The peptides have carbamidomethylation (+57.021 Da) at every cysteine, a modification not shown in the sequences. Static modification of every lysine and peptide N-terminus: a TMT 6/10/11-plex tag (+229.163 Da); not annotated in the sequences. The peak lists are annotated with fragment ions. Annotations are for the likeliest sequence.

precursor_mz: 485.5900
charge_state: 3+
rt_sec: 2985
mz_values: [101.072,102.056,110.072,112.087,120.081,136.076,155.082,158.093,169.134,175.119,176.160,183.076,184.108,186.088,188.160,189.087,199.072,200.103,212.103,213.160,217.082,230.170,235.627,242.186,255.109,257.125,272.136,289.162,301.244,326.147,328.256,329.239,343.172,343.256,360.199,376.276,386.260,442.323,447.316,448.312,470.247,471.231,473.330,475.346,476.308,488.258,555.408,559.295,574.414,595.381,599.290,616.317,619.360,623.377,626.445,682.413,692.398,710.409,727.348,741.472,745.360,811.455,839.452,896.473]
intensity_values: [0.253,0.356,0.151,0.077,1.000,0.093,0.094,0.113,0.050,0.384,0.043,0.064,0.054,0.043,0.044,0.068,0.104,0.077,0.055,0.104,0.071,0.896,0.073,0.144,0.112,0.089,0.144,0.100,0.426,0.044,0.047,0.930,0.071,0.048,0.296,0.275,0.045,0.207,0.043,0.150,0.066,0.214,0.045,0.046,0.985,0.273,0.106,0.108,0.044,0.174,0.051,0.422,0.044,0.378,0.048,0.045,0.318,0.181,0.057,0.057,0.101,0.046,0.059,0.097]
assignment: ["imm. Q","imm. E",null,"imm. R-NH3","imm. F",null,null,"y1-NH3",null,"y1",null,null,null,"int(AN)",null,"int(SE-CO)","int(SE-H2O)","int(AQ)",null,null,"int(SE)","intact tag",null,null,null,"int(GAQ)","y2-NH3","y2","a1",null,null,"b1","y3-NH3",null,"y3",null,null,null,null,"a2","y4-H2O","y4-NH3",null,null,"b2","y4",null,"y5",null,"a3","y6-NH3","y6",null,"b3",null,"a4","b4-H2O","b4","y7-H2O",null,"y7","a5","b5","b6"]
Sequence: VFFSEGAQANR
ID confidence: 0.90
PTMs: only the fixed ones
Monoisotopic mass: 1453.7517 Da
Mass error: -2.4 ppm
Backbone bonds with an ion: 10 of 10
Protein: Methylcrotonoyl-CoA carboxylase subunit alpha, mitochondrial (Mccc1, Q99MR8)
Organism: Mus musculus
Observed mass: 1453.748 Da

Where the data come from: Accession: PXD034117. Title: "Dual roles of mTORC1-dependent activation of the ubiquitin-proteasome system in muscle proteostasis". The sample was obtained from Mus musculus. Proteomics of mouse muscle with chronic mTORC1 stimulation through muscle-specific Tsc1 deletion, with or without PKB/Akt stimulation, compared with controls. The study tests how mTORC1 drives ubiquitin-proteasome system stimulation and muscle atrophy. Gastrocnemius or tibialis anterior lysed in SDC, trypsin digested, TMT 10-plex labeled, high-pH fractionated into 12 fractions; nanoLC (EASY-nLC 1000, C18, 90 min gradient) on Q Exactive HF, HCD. The digesting enzyme was trypsin. Measurements were performed with Q Exactive HF as the instrument.